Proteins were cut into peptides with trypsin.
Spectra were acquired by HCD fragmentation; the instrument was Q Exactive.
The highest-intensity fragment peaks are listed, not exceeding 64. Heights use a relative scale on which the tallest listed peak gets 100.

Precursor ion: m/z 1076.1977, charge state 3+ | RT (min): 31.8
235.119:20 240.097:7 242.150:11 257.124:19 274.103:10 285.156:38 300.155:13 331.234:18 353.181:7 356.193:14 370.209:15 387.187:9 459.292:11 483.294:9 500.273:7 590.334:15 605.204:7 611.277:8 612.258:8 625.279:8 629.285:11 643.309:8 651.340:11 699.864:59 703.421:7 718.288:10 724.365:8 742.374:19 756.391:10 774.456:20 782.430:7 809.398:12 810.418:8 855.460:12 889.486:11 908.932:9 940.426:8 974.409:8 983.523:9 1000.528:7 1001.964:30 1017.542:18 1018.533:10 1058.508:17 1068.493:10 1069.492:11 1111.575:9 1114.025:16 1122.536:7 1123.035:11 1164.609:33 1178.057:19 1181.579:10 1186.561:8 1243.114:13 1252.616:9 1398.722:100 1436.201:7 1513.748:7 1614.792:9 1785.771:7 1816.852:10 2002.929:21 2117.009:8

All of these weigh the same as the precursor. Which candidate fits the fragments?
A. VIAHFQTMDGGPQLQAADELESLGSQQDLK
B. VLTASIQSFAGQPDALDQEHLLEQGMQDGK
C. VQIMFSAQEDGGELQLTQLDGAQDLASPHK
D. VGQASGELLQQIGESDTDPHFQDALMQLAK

D, VGQASGELLQQIGESDTDPHFQDALMQLAK.

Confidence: 0.99
What each peak is: 235.12 = int(PH), 242.15 = int(LQ), 257.12 = int(QQ), 274.10 = int(SGE), 285.16 = b3, 300.16 = int(GEL), 331.23 = y3, 356.19 = b4, 370.21 = int(LQQ), 387.19 = int(SGEL), 459.29 = y4, 483.29 = int(LLQQ), 500.27 = y9-H2O 2+, 590.33 = y5, 611.28 = b7-H2O, 612.26 = b7-NH3, 625.28 = int(PHFQD), 629.29 = b7, 651.34 = y11 2+, 699.86 = y12 2+, 703.42 = y6, 724.37 = b8-H2O, 742.37 = b8, 774.46 = y7, 855.46 = b9, 889.49 = y8, 908.93 = y16 2+, 983.52 = b10, 1001.96 = y18 2+, 1017.54 = y9, 1058.51 = y19 2+, 1111.58 = b11, 1114.03 = y20-NH3 2+, 1122.54 = y20 2+, 1123.04 = y20 2+ 13C, 1164.61 = y10, 1178.06 = y21-NH3 2+, 1186.56 = y21 2+, 1243.11 = y22 2+, 1398.72 = y12, 1436.20 = y26 2+, 1513.75 = y13, 1614.79 = y14, 1816.85 = y16, 2002.93 = y18